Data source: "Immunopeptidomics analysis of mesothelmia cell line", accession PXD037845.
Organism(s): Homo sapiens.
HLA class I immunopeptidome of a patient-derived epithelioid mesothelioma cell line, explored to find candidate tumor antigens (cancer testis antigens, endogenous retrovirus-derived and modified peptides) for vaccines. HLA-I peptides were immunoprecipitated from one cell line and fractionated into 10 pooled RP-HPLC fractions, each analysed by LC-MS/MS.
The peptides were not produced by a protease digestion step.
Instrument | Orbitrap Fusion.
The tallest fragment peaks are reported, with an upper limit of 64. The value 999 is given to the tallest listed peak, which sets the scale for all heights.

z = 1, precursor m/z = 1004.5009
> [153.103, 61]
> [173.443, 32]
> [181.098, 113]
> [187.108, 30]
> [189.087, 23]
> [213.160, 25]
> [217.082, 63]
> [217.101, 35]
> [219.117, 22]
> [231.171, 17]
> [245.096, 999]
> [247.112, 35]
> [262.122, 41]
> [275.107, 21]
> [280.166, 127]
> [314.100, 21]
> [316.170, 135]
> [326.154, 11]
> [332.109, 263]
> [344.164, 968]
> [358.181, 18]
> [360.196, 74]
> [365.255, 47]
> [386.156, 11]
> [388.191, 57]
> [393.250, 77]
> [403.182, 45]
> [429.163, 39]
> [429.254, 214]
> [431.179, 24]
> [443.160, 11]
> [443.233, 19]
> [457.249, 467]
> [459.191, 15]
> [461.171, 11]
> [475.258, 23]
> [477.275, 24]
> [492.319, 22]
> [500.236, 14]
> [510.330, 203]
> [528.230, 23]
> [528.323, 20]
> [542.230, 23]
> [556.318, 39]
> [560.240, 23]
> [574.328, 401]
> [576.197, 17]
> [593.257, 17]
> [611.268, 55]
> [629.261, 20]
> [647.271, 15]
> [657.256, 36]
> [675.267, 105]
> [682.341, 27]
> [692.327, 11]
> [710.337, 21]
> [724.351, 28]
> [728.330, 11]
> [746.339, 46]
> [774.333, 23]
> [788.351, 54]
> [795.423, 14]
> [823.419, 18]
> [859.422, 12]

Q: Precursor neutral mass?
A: The expression (m/z − 1.00728) × 1 evaluates to 1003.494 Da.

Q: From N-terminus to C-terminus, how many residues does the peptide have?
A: 9 residues.

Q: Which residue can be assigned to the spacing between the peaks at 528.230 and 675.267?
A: Between the peaks lies a gap of 147.037, matching methionine (M) with oxidation, for which the residue mass is 147.035.

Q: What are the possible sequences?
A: {"SEDVPM[+15.9949]VLV": "almost certain"}

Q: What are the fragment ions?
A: {"231.17": "y(2)", "477.28": "y(4)", "574.33": "y(5)", "217.08": "b(2)", "332.11": "b(3)", "431.18": "b(4)", "528.23": "b(5)", "675.27": "b(6)", "774.33": "b(7)", "213.16": "y(2)-H2O", "510.33": "y(5)-CH4SO", "611.27": "b(6)-CH4SO", "657.26": "b(6)-H2O", "710.34": "b(7)-CH4SO", "823.42": "b(8)-CH4SO", "189.09": "a(2)", "403.18": "a(4)", "500.24": "a(5)", "647.27": "a(6)", "746.34": "a(7)"}

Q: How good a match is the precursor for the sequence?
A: The m/z calculates to 1004.4969, so the error is +4.0 ppm.

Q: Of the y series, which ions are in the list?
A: y2, y4 and y5.

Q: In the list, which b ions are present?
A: b2, b3, b4, b5, b6 and b7.

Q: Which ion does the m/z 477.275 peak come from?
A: m/z 477.275 is identified as y(4), representing the last 4 residues (MVLV), charge 1+.